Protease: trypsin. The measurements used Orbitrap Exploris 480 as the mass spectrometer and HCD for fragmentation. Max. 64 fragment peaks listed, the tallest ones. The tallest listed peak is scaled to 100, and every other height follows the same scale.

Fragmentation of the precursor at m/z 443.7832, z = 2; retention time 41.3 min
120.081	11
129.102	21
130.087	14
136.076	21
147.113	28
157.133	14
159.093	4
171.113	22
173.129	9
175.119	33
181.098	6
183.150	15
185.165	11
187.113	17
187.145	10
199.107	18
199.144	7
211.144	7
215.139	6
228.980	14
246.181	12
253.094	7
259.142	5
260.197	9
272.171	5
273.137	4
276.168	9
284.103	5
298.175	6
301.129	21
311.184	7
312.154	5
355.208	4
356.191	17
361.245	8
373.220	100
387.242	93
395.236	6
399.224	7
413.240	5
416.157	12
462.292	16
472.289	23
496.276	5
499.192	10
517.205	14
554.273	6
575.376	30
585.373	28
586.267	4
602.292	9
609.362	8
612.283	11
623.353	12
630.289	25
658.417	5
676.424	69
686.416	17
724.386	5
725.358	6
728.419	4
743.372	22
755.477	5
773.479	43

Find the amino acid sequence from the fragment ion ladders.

The 2+ precursor at m/z 443.7832 corresponds to a neutral mass of 885.552 Da.

Start at 19.018 (water plus a proton) and follow the y series from the C-terminus:
y1 147.113: +128.095 = K
y2 260.197: +113.084 = L/I
y3 361.245: +101.048 = T
y4 462.292: +101.047 = T
y5 575.376: +113.084 = L/I
y6 676.424: +101.048 = T
y7 773.479: +97.055 = P
How far from the last y ion to MH+? 113.08 = L/I

We match the spectrum to LPTLTTLK, calculated mass 885.554 Da. Caveat: nothing in these steps tells L from I.

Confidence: confident, 99%
Peaks accounted for:
- y1-H2O, 129.102
- y1-NH3, 130.087
- y1, 147.113
- a2, 183.150
- b2, 211.144
- y2, 260.197
- y3, 361.245
- y7(2+), 387.242
- internal PTLT, 413.240
- y4, 462.292
- y5, 575.376
- b6-H2O, 609.362
- y6-H2O, 658.417
- y6, 676.424
- y7, 773.479